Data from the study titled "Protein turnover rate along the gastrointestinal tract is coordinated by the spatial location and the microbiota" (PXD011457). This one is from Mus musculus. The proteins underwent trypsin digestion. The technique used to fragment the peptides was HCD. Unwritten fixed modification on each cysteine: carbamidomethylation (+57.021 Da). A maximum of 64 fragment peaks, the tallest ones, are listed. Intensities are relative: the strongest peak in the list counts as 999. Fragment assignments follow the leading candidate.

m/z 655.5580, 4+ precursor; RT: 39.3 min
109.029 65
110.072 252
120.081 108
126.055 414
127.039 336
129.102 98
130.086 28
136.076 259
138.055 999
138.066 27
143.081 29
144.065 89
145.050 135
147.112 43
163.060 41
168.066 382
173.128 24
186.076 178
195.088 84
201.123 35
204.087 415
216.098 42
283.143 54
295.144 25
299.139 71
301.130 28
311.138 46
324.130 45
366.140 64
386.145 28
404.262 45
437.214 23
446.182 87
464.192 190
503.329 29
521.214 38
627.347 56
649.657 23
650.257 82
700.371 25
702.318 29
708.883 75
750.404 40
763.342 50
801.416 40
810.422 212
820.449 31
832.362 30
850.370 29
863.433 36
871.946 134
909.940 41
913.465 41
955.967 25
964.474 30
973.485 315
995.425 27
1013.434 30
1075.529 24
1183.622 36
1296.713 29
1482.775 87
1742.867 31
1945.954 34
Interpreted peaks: y1 147.112, y3 404.262, y4 503.329, y12^2 708.883, b3 464.192, b4 521.214, b5 650.257, b6 763.342, b7 850.370, b8 1013.434, y1-H2O 129.102, y1-NH3 130.086, y12-NH3^2 700.371, b3-H2O 446.182, b7-H2O 832.362, b8-H2O 995.425, a2 299.139, HexNAc fragment 138.055, HexNAc fragment 144.065, HexNAc-2H2O 168.066, HexNAc-H2O 186.076, HexNAc 204.087, HexHexNAc 366.140, Y0^2 871.946, Y1^2 973.485, Y1 1945.954, internal LS-CO 173.128, internal HG 195.088, internal LS 201.123, internal YH 301.130, internal HGE 324.130, internal HGEL 437.214, imm H 110.072, imm Y 136.076
Assignment: YYHGELSYLNVTRK carrying about 876 Da of N-glycan of unsettled composition (fairly high, 90%)
Measured neutral mass: 2618.203 Da